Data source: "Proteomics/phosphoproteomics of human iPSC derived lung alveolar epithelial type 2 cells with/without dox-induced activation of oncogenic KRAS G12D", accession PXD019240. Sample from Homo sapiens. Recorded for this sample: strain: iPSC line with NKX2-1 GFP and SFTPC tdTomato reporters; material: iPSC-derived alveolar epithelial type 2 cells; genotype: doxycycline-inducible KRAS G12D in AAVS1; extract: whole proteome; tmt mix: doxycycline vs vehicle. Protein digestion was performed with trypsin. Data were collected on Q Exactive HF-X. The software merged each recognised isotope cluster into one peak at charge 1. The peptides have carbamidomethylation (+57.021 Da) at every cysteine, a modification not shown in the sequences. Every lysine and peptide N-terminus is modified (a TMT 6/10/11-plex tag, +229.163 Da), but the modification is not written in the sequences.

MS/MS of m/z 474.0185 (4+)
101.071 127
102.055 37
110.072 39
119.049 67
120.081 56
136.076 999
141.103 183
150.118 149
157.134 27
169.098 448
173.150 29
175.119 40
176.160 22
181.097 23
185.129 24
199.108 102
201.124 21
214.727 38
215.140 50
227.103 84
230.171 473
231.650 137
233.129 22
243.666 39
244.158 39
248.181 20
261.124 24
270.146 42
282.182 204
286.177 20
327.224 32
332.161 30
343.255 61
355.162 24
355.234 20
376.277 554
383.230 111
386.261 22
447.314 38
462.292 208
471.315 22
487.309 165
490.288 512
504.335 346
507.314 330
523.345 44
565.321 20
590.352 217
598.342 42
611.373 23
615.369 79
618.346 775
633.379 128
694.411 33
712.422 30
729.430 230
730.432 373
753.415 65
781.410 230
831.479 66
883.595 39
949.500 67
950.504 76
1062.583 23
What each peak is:
m/z 376.277: y1
m/z 504.335: y2
m/z 633.379: y3
m/z 730.432: y4
m/z 831.479: y5
m/z 327.224: b1
m/z 490.288: b2
m/z 618.346: b3
m/z 781.410: b4
m/z 949.500: b6
m/z 1062.583: b7
m/z 487.309: y2-NH3
m/z 244.158: y2-NH3^2
m/z 615.369: y3-H2O
m/z 712.422: y4-H2O
m/z 462.292: a2
m/z 590.352: a3
m/z 753.415: a4
m/z 141.103: internal PA-CO
m/z 157.134: internal AL-CO
m/z 169.098: internal PA
m/z 181.097: internal TP-H2O
m/z 185.129: internal AL
m/z 199.108: internal TP
m/z 215.140: internal LT
m/z 227.103: internal PE
m/z 233.129: internal YP-CO
m/z 261.124: internal YP
m/z 282.182: internal PAL
m/z 286.177: internal ALT
m/z 332.161: internal YPA
m/z 355.162: internal PEQ
m/z 383.230: internal PALT
m/z 101.071: immonium Q
m/z 102.055: immonium E
m/z 136.076: immonium Y
m/z 230.171: cleaved tag
m/z 950.504: b6 iso1
Matches:
1. PYQYPALTPEQK - 99%
Elemental formula: C83[13C]8H139N17[15N]2O24
Error: -0.0 ppm
Explained intensity: 81%
Bonds covered: 10 of 11
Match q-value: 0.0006
Species: Homo sapiens